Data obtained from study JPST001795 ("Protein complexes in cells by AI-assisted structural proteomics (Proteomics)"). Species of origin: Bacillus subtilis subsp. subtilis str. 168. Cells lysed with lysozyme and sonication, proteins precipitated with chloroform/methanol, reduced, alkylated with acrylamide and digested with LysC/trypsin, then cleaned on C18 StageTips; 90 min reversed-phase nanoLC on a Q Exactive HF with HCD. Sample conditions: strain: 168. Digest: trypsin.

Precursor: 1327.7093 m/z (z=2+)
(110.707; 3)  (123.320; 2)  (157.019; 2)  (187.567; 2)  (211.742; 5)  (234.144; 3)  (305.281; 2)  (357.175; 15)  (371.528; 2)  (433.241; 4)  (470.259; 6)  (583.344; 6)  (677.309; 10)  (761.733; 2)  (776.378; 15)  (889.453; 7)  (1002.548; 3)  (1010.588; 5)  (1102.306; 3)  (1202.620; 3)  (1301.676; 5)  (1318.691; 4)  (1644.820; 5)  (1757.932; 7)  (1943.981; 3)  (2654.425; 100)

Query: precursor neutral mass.
Subtract 1.00728 from the m/z and multiply the result by 2: 2653.404 Da.

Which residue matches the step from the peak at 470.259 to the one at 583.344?
With a residue mass of 113.084, leucine or isoleucine (L/I) matches the gap of 113.085.

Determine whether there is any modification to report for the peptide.
No, nothing to report.

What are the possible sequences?
LDQILEGKLDEVVEALIVEDQASK (confidence 99%)

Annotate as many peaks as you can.
y2 = 234.144, y4 = 433.241, y6 = 677.309, y7 = 776.378, y8 = 889.453, y9 = 1002.548, y11 = 1202.620, y12 = 1301.676, y15 = 1644.820, y16 = 1757.932, b3 = 357.175, b4 = 470.259, b5 = 583.344, b9 = 1010.588, parent-H2O^2 = 1318.691

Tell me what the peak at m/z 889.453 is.
The peak at m/z 889.453 is assigned to y8, which represents the last 8 residues (IVEDQASK), charge 1+.

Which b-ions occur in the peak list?
b3, b4, b5 and b9.